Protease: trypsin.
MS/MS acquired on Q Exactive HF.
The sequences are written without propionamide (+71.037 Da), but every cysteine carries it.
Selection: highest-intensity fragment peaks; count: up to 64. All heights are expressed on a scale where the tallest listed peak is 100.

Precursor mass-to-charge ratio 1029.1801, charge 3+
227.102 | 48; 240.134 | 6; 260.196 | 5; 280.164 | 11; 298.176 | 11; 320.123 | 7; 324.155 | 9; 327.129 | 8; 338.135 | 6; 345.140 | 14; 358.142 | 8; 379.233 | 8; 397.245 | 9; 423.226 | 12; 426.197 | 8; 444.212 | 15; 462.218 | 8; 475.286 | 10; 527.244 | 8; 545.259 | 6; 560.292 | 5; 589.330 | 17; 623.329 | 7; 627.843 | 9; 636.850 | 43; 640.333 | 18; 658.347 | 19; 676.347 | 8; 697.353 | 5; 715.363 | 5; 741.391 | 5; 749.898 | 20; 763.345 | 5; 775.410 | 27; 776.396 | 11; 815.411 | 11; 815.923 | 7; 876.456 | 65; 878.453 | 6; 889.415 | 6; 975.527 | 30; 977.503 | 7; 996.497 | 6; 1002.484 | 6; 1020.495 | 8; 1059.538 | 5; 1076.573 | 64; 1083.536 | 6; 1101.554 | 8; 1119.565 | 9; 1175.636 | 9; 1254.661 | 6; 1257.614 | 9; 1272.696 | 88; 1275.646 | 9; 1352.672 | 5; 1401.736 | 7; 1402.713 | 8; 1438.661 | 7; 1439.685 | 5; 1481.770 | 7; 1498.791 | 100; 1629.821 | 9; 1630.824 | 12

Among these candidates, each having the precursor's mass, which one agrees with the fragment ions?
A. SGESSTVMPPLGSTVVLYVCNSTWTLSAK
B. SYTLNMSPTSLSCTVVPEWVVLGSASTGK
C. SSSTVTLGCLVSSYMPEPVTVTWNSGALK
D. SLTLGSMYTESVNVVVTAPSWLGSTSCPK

C
Per candidate, the matched b and y ions number 0 for A, 0 for B, 19 for C and 0 for D.

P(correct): 0.99
Explained peaks:
m/z 1498.791: y14
m/z 1272.696: y12
m/z 876.456: y8
m/z 1076.573: y10
m/z 227.102: internal PE
m/z 636.850: y12(2+)
m/z 975.527: y9
m/z 775.410: y7
m/z 749.898: y14(2+)
m/z 658.347: b7-18
m/z 589.330: y6
m/z 444.212: b5-18
m/z 345.140: b4-18
m/z 1630.824: y15 iso1
m/z 423.226: internal PEPV
m/z 298.176: internal PVT
m/z 280.164: internal PVT-18
m/z 815.411: y15(2+)
m/z 475.286: y5
m/z 1119.565: b11
m/z 1629.821: y15
m/z 324.155: internal PEP
m/z 1175.636: y11
m/z 627.843: y12-18(2+)
m/z 397.245: internal PVTV
m/z 1101.554: b11-18
m/z 358.142: internal MPE
m/z 676.347: b7
m/z 462.218: b5
m/z 1020.495: b10
m/z 1401.736: y13
m/z 320.123: internal SSY-18
m/z 1481.770: y14-17
m/z 545.259: b6-18
m/z 1254.661: y12-18
m/z 889.415: b9-18
m/z 338.135: internal SSY
m/z 1002.484: b10-18
m/z 741.391: y14-17(2+)
m/z 260.196: y2
m/z 1059.538: y10-17
m/z 715.363: b8-18